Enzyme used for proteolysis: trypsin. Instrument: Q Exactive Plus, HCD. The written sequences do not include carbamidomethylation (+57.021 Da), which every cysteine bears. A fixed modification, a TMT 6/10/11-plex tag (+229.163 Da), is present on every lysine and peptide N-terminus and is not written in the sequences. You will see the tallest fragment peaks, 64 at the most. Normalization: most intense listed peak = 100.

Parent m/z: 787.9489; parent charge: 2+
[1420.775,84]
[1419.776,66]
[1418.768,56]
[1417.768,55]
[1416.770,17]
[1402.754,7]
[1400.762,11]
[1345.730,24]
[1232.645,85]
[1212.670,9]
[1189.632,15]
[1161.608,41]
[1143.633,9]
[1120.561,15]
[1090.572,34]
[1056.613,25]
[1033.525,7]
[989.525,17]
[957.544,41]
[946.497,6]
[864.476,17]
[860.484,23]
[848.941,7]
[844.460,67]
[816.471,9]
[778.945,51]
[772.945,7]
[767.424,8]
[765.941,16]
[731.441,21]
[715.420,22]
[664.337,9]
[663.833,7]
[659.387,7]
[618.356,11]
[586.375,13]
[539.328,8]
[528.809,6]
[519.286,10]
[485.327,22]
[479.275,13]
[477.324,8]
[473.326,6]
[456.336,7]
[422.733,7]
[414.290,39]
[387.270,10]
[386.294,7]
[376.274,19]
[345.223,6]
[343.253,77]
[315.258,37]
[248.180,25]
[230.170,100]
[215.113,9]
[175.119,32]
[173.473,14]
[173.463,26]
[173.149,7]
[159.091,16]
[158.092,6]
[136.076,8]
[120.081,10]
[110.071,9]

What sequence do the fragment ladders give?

The precursor appears at m/z 787.9489 with charge 2+; its neutral mass is 1573.883 Da.

Start at 19.018 (water plus a proton) and follow the y series from the C-terminus:
y1 175.119: +156.101 = R
y3 345.223: +170.104 = maybe A + V, or G + L/I; order not shown
y5 519.286: +174.063 = a gap consistent with S + S
y6 618.356: +99.070 = V
y7 731.441: +113.085 = L/I
y8 860.484: +129.043 = E
y9 989.525: +129.041 = E
y10 1090.572: +101.047 = T
y11 1161.608: +71.036 = A
y12 1232.645: +71.037 = A
From the last y ion to the whole peptide (MH+): 342.25 = L/I with the terminal +229.16

Starting from a proton (1.007), the b series reads from the N-terminus:
b1 343.253: +342.246 = L/I with the terminal +229.16
b2 414.290: +71.037 = A
b3 485.327: +71.037 = A
b4 586.375: +101.048 = T
b5 715.420: +129.045 = E
b6 844.460: +129.040 = E
b7 957.544: +113.084 = L/I
b8 1056.613: +99.069 = V
b9 1143.633: +87.020 = S

Given the precursor mass, the b ion at 1143.633 and the y ion at 345.223 break bonds that are 87.04 apart: S

That gives LAATEELVSS[170.104]R; these steps do not settle the rest. I and L are not distinguished.

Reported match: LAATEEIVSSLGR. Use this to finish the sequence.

170.104 = LG (calculated 170.106)
Total: 1573.888 Da calculated, 1573.883 Da from the precursor.

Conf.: almost certain
Assignments:
y1: 175.119
y3: 345.223
y5: 519.286
y6: 618.356
y7: 731.441
y8: 860.484
y9: 989.525
y10: 1090.572
y11: 1161.608
y12: 1232.645
b1: 343.253
b2: 414.290
b3: 485.327
b4: 586.375
b5: 715.420
b6: 844.460
b7: 957.544
b8: 1056.613
b9: 1143.633
y1-NH3: 158.092
y2-NH3: 215.113
b10-H2O: 1212.670
a1: 315.258
a2: 386.294
precursor-H2O++: 778.945
whole tag: 230.170